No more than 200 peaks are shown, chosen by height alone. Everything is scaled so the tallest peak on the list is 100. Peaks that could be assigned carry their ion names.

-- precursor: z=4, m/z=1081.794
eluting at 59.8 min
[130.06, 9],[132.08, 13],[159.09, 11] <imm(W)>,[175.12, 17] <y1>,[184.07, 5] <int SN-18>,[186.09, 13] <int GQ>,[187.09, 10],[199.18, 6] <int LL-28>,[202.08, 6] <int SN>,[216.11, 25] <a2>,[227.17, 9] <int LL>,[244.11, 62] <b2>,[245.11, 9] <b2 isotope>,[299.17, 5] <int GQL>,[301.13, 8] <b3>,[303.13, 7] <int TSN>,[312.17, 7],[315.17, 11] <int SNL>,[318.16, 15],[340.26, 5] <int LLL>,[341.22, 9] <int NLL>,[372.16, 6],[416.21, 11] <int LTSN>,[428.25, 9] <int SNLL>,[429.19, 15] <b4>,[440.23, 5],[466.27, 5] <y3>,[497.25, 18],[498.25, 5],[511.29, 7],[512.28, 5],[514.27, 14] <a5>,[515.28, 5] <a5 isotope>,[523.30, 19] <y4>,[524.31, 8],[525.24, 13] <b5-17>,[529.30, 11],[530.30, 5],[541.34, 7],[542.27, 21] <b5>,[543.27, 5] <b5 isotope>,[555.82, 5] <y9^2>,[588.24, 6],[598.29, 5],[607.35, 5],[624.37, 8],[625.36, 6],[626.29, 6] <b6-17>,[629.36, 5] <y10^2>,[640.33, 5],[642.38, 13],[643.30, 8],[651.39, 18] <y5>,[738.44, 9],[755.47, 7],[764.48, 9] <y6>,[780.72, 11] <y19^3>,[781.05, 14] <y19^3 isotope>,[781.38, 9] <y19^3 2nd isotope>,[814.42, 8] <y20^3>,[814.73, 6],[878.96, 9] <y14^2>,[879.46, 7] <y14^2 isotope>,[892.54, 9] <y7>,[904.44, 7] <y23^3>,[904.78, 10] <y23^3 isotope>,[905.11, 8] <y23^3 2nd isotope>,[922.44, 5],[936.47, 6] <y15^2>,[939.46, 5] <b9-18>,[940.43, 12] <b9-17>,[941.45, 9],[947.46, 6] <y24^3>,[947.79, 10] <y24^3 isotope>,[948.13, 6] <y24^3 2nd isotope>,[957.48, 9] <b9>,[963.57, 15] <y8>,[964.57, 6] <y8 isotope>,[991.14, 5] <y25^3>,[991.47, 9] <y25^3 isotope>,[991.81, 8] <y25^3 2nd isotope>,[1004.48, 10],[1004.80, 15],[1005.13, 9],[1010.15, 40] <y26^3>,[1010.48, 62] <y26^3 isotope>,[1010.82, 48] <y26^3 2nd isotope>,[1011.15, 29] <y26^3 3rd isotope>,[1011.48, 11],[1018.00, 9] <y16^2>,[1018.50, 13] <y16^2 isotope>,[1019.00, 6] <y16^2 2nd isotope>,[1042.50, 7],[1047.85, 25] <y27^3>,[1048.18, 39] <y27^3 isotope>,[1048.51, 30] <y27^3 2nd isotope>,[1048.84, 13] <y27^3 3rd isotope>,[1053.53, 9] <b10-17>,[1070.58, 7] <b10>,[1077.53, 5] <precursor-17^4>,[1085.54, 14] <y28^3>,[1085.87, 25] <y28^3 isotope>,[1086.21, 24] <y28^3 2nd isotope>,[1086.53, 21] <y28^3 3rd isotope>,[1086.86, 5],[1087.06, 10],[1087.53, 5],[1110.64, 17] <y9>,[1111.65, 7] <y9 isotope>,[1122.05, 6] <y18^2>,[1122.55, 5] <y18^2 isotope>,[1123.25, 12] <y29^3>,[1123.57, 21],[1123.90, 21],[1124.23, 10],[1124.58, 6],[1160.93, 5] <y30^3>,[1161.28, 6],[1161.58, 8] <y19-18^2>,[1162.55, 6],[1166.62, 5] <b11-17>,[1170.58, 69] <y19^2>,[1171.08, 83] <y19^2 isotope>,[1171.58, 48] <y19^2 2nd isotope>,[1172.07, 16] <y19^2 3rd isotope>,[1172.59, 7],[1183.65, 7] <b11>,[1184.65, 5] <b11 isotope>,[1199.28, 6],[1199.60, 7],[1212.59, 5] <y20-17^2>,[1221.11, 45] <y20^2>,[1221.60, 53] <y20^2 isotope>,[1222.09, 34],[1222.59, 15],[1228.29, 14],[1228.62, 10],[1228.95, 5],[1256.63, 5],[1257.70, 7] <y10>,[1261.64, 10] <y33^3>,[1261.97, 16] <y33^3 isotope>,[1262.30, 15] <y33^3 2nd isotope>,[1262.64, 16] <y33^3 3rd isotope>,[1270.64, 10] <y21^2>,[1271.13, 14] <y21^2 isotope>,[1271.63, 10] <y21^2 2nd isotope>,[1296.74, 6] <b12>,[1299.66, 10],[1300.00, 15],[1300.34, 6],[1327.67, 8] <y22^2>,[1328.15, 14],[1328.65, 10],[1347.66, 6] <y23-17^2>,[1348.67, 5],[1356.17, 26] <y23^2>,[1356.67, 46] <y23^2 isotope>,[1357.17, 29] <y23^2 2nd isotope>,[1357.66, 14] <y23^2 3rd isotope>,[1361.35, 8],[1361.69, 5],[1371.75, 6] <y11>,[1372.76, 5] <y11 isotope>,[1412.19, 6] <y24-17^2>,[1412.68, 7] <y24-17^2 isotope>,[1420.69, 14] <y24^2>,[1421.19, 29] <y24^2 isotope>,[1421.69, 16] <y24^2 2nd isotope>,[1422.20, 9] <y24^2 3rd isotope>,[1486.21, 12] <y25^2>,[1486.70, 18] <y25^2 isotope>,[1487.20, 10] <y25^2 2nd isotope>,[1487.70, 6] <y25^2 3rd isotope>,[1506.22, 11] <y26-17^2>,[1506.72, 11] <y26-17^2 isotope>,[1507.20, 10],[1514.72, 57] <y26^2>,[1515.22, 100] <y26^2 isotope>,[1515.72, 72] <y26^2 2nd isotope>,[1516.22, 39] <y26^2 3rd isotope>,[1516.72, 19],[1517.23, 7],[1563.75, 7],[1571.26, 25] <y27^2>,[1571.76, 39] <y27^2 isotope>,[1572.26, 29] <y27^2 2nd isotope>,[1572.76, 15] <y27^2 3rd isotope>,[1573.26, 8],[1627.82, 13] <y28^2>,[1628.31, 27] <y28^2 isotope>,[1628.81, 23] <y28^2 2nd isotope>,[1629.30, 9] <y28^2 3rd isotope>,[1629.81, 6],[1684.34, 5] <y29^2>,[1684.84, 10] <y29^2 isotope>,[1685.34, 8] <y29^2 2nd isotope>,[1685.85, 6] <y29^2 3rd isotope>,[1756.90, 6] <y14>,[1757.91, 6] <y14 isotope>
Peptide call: GWGQLTSNLLLIGMEGNVTPAHYDEQQNFFAQIKGYKR (very strong, 99%)
Mods: none
Formula: C195H295N53O57S
Monoisotopic mass: 4323.1535 Da
Intensity explained: 79%
Backbone bonds with an ion: 30 of 37
Taxon: Homo sapiens
Neutral mass: 4323.147 Da

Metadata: organism=Homo sapiens. Cleavage enzyme: trypsin. Fragmentation was carried out by HCD.